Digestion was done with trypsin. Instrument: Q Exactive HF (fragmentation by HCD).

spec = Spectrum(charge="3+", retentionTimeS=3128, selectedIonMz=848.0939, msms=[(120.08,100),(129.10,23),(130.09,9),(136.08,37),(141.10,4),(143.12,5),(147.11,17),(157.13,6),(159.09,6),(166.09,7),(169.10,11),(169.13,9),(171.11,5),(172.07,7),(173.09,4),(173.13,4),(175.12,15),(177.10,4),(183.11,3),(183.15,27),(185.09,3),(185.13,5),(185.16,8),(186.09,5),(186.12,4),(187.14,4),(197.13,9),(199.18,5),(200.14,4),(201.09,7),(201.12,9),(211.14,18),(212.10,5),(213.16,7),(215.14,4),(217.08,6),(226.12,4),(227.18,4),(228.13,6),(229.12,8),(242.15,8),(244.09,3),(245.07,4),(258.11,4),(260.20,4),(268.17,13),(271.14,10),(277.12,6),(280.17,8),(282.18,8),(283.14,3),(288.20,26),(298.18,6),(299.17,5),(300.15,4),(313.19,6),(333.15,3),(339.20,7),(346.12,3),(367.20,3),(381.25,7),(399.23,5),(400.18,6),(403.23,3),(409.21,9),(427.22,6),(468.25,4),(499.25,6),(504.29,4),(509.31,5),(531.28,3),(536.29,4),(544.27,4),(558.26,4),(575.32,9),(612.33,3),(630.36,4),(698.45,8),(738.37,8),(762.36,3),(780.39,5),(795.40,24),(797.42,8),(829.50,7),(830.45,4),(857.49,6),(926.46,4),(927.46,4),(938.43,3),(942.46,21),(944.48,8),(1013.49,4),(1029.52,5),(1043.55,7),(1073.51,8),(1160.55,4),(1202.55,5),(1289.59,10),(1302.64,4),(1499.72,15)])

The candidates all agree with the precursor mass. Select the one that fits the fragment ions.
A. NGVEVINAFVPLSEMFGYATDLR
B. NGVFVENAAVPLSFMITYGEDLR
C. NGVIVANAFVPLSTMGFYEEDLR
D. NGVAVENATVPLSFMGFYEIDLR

Choose A, NGVEVINAFVPLSEMFGYATDLR.

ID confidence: 99%
Explained peaks: imm. F = 120.08, imm. Y = 136.08, int(VP-CO) = 169.13, b2+ = 172.07, int(AT) = 173.09, int(LS-CO) = 173.13, y1+ = 175.12, int(LS-H2O) = 183.11, int(PL-CO) = 183.15, int(VI-CO) = 185.16, int(NA) = 186.09, int(VP) = 197.13, int(IN-CO) = 200.14, int(LS) = 201.12, int(PL) = 211.14, int(VI) = 213.16, int(SE) = 217.08, int(IN) = 228.13, int(VE) = 229.12, b3+ = 271.14, int(PLS-H2O) = 280.17, y2+ = 288.20, int(PLS) = 298.18, int(INA) = 299.17, int(NAF) = 333.15, b4+ = 400.18, y3+ = 403.23, int(PLSE) = 427.22, b5+ = 499.25, y4+ = 504.29, int(PLSEM) = 558.26, y5+ = 575.32, b6+ = 612.33, y6+ = 738.37, b8-NH3+ = 780.39, y7+ = 795.40, b8+ = 797.42, b9-H2O+ = 926.46, b9-NH3+ = 927.46, y8+ = 942.46, b9+ = 944.48, b10+ = 1043.55, y9+ = 1073.51, y10+ = 1202.55, y11+ = 1289.59, y13+ = 1499.72